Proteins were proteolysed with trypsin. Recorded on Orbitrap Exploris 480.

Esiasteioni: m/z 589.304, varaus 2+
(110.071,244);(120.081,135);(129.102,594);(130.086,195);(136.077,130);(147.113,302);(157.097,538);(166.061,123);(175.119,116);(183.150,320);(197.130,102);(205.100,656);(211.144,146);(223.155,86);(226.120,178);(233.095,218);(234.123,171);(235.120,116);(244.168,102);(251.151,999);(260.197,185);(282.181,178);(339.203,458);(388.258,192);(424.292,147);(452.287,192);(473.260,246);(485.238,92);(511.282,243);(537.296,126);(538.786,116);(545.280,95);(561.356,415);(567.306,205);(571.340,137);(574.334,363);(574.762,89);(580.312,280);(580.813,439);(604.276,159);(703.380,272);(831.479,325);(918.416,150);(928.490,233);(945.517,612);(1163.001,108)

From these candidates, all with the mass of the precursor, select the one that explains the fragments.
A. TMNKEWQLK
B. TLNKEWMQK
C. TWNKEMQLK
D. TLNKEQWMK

The answer is A. How many b and y ions match? 12 for A, 2 for B, 5 for C and 2 for D.

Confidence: confident
Fragment annotation:
205.10: a2
945.52: y7
129.10: y1-H2O
574.33: y4
831.48: y6
147.11: y1
703.38: y5
473.26: y7²⁺
928.49: y7-NH3
233.10: b2
130.09: y1-NH3
388.26: y3
260.20: y2
604.28: b5
918.42: b7
538.79: y8²⁺